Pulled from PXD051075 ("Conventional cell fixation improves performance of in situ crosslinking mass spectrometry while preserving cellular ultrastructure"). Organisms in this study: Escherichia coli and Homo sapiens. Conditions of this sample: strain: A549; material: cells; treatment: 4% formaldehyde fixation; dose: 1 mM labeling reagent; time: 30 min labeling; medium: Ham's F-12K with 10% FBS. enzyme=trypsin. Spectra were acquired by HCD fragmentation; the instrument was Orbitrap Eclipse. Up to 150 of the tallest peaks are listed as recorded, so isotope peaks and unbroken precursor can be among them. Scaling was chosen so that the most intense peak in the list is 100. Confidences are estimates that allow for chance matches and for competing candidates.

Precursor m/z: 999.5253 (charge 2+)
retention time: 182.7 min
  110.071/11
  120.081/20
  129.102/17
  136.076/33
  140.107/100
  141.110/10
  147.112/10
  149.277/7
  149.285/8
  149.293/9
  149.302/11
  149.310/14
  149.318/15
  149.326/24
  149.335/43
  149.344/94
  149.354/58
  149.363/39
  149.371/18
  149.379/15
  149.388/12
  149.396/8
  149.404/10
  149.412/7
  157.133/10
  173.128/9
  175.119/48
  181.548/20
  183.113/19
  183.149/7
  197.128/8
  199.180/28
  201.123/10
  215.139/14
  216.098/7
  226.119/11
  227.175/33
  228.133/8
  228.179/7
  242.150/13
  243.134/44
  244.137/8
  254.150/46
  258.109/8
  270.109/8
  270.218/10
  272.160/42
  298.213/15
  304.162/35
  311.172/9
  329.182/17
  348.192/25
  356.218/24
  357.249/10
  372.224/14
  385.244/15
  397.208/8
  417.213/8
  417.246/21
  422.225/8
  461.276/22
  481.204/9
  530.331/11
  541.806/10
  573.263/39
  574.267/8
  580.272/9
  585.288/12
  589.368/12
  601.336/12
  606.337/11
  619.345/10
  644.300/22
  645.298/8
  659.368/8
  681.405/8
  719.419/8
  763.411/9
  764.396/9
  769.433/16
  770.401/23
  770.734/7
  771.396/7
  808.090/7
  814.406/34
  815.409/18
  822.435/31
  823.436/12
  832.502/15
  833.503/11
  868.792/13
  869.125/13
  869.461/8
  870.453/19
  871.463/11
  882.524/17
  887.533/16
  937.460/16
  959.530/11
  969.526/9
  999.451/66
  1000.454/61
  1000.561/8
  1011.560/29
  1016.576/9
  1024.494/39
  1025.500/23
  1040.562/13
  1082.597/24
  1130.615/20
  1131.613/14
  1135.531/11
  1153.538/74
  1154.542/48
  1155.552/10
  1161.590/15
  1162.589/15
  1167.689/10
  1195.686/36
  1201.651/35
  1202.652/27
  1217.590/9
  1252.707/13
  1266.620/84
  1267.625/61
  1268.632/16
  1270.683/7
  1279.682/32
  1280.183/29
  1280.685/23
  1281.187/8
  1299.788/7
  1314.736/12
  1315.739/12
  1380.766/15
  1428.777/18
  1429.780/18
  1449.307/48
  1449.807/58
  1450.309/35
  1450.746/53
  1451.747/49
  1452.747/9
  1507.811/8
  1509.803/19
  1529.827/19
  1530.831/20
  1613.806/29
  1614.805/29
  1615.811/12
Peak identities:
136.076: Y immonium
173.128: a2
175.119: y1
183.113: b2-18
201.123: b2
254.150: b3-18
272.160: b3
304.162: y2
348.192: internal ALY
356.218: internal EIL
357.249: a4
385.244: b4
417.246: y3
461.276: internal LYK(prop)
530.331: y4
659.368: y5
822.435: y6
823.436: y6 M+1
937.460: y7
1024.494: y8
1025.500: y8 M+1
1135.531: y9-18
1153.538: y9
1154.542: y9 M+1
1155.552: y9 M+2
1266.620: y10
1267.625: y10 M+1
1268.632: y10 M+2
1450.746: y11
1451.747: y11 M+1
1452.747: y11 M+2
1613.806: y12
1614.805: y12 M+1
1615.811: y12 M+2
Peptide call: LSALYK(prop)LESDYEILER [probable, 90%]
PTMs: propionylation on K6 | Molecular formula: C91H144N20O30 | Theoretical neutral mass: 1997.0357 Da | Mass error: +0.2 ppm | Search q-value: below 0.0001 | Protein's organism: Homo sapiens